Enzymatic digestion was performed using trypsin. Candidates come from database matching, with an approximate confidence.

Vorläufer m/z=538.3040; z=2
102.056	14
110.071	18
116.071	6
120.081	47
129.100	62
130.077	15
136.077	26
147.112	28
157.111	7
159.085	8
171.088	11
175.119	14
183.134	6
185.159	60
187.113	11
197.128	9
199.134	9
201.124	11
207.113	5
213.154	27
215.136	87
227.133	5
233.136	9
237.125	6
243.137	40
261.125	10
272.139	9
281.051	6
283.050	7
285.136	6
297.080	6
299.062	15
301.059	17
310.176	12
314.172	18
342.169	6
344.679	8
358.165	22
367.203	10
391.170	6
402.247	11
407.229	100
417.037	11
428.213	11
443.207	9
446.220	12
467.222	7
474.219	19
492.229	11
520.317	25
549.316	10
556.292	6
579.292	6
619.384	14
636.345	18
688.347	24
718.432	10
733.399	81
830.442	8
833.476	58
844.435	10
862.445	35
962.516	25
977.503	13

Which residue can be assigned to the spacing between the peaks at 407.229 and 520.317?
Subtraction gives 113.088, which matches the residue mass of leucine or isoleucine (L/I) (113.084).

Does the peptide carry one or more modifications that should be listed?
No, there is none to report.

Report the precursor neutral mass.
The value is 1074.593 Da, the product of (m/z − 1.00728) and 2.

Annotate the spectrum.
y1 +K (147.112), y2 +Y (310.176), y3 +P (407.229), y4 +L (520.317), y5 +V (619.384), y7 +DV (833.476), y8 +E (962.516), b2 +LE (243.137), b3 +D (358.165), b5 +VV (556.292), a2 (215.136), internal-DVV (314.172), imm E (102.056), imm Y (136.077)

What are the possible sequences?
{"LEDVVLPYK": 0.99}

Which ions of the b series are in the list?
b2, b3 and b5.

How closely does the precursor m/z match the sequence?
The error is -2.5 ppm relative to the theoretical m/z of 538.3053.

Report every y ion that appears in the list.
y1, y2, y3, y4, y5, y7 and y8.

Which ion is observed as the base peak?
The signal at m/z 407.229 is annotated y3: the last 3 residues (PYK), charge 1+.